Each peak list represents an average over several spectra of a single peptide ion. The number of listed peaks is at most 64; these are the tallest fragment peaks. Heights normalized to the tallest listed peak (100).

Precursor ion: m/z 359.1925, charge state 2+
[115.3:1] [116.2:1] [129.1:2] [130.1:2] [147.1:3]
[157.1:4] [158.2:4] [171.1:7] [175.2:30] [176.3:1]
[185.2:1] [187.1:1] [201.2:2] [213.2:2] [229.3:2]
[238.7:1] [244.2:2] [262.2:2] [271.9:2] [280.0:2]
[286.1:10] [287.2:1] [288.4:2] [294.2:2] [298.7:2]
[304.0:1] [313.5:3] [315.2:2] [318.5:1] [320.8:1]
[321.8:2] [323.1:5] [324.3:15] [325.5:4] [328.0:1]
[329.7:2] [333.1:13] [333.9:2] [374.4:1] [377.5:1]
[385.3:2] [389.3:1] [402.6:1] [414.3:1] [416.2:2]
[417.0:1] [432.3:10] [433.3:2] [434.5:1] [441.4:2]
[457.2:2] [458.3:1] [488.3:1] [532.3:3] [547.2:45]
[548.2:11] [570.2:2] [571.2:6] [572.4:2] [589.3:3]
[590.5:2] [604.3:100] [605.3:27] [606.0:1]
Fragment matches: 147.1 y1 +K; 333.1 y3 +AD; 432.3 y4 +V; 547.2 y5 +D; 604.3 y6 +G; 171.1 b2 +IG; 286.1 b3 +D; 385.3 b4 +V; 571.2 b6 +AD; 130.1 y1-NH3; 315.2 y3-H2O; 433.3 y4 13C; 548.2 y5 13C; 605.3 y6 13C
ID: IGDVADK
ID confidence: firm
Modified residues: none; Elemental formula: C30H52N8O12; Share of listed intensity explained: 64%; Bond coverage: 5 of 6; From protein: Phosphate-specific transport system accessory protein PhoU (phoU, P0A9K7); Location: 102-108; Stretches of unproven order: A5-D6

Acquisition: Sample from Escherichia coli. Fragmentation | CID. Fragment m/z values are accurate only to about 0.5.